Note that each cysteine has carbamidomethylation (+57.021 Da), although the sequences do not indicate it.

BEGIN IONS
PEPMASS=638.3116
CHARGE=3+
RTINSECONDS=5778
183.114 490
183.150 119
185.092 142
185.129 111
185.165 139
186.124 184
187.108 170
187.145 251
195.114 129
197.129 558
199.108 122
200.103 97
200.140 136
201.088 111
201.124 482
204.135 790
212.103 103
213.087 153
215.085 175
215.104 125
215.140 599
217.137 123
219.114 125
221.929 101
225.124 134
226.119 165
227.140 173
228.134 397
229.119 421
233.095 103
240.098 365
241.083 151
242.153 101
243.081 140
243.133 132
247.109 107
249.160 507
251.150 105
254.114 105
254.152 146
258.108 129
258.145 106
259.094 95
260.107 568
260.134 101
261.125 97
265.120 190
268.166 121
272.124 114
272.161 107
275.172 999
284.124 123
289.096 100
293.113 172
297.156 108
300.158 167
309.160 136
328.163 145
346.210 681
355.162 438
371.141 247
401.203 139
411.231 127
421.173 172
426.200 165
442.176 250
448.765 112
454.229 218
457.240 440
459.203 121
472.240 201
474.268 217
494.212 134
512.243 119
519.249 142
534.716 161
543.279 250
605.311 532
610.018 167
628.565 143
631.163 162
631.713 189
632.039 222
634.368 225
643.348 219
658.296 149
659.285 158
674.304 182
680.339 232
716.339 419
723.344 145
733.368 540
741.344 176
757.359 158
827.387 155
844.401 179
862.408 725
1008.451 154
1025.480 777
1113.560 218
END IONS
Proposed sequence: TAVEAAMTLYEQMQAAGK [secure]
Modified residues: none
Calculated mass: 1911.9070 Da
Precursor mass error: +3.1 ppm
Share of listed intensity explained: 39%
Specificity: one end was not made by the enzyme
Order not fixed by the main ion series: T1-V3, M7-L9, G17-K18
What each peak is:
* 275.172 = y3
* 204.135 = y2
* 1025.480 = y9
* 862.408 = y8
* 346.210 = y4
* 733.368 = y7
* 605.311 = y6
* 457.240 = y5-NH3
* 716.339 = y7-NH3
* 543.279 = b6
* 454.229 = b5-H2O
* 474.268 = y5
* 472.240 = b5
* 186.124 = y2-H2O
* 844.401 = y8-H2O
* 421.173 = int YEQ
* 187.108 = y2-NH3
* 300.158 = int AVE
* 757.359 = b8-H2O
* 1008.451 = y9-NH3
* 254.152 = b3-H2O
* 328.163 = int QAAG
* 401.203 = b4
* 459.203 = int QMQA
* 272.124 = int EAA
* 272.161 = b3
* 258.145 = y3-NH3
* 254.114 = int EAA-H2O
* 200.103 = int AAG

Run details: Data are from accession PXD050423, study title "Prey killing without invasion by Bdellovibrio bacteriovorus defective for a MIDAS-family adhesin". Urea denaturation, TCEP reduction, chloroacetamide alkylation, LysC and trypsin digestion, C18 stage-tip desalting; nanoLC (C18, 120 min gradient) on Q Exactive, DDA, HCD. Recorded for this sample: organism: Escherichia coli prey with Bdellovibrio bacteriovorus predator; strain: B. bacteriovorus HD100 Δbd0875 on E. coli S17-1; material: empty bdelloplasts enriched by Percoll gradient; genotype: predator deletion of bd0875 (MIDAS adhesin). Protease for the digest: trypsin. Acquired on Q Exactive with HCD.